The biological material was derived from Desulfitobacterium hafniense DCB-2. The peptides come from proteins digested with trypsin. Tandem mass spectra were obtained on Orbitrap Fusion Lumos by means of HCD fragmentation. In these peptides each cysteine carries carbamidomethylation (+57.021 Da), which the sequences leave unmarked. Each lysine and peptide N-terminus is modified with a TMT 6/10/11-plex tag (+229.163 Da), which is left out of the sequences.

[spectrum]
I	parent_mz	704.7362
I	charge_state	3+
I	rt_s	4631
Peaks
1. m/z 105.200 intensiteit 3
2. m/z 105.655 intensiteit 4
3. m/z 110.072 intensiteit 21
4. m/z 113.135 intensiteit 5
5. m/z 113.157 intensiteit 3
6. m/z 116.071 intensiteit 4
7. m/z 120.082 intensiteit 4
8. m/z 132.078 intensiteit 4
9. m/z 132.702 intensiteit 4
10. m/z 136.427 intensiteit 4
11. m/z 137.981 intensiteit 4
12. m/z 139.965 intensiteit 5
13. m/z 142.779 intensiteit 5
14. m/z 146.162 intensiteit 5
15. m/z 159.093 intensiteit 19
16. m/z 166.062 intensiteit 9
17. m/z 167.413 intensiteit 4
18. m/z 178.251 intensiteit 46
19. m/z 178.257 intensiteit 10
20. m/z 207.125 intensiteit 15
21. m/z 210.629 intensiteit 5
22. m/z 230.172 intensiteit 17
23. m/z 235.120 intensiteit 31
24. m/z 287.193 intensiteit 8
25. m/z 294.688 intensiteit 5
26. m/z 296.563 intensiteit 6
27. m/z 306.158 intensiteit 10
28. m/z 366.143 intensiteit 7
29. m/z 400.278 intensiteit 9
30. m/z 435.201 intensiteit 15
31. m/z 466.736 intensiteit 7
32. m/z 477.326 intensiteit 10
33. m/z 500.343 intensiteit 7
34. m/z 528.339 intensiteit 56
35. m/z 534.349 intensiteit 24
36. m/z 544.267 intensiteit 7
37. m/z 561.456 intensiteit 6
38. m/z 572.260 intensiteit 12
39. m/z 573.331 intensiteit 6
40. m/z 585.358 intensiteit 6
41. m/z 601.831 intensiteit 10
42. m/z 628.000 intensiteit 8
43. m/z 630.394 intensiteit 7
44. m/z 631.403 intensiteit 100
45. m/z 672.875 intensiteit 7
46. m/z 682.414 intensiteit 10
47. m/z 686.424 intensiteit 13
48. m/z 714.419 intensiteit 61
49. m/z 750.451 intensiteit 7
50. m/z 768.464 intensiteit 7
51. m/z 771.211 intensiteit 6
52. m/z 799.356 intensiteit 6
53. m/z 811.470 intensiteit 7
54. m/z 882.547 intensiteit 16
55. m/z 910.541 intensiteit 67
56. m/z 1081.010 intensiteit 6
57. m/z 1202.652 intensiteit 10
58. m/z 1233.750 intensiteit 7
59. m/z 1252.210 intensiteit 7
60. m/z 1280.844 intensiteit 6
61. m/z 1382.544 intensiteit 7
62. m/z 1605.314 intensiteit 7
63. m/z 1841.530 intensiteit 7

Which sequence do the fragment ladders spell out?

For precursor m/z 704.7362 and charge 3+: neutral mass 2111.187 Da.

The y-ion series, read from the C-terminus, with a start of 19.018 (water plus a proton):
y2 477.326: +458.308 = a gap that may be K(+229.16) + T (this step gives no order)
y3 534.349: +57.023 = G
y4 631.403: +97.054 = P
y5 768.464: +137.061 = H
y? 1202.652: +434.188 = residues left unassigned
Spacing between the final y ion and MH+: 909.54 = residues left unassigned

We read the b series from the N-terminus, starting from a proton (1.007):
b1 287.193: +286.186 = G with the terminal +229.16
b2 400.278: +113.085 = L/I
b3 528.339: +128.061 = Q
b4 714.419: +186.080 = W
b5 811.470: +97.051 = P
b6 910.541: +99.071 = V

Combined: GLQWPV<gap 434.188>HPG<gap 458.308>. These steps give only the mass of each gap. Any L could be I.

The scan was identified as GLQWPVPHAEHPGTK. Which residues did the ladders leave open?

434.188 = PHAE (calculated 434.191)
458.308 = TK[TMT6plex] (calculated 458.306)
The peptide's calculated mass is 2111.168 Da.

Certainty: confident
Matched peaks: 477.326 -> y2 | 534.349 -> y3 | 631.403 -> y4 | 768.464 -> y5 | 1202.652 -> y9 | 601.831 -> y9^2 | 287.193 -> b1 | 400.278 -> b2 | 528.339 -> b3 | 714.419 -> b4 | 811.470 -> b5 | 910.541 -> b6 | 672.875 -> b10^2 | 750.451 -> y5-H2O | 500.343 -> a3 | 686.424 -> a4 | 882.547 -> a6 | 207.125 -> internal-PH-CO | 235.120 -> internal-PH | 306.158 -> internal-PHA | 435.201 -> internal-PHAE | 572.260 -> internal-PHAEH | 110.072 -> H immonium | 159.093 -> W immonium | 230.172 -> intact tag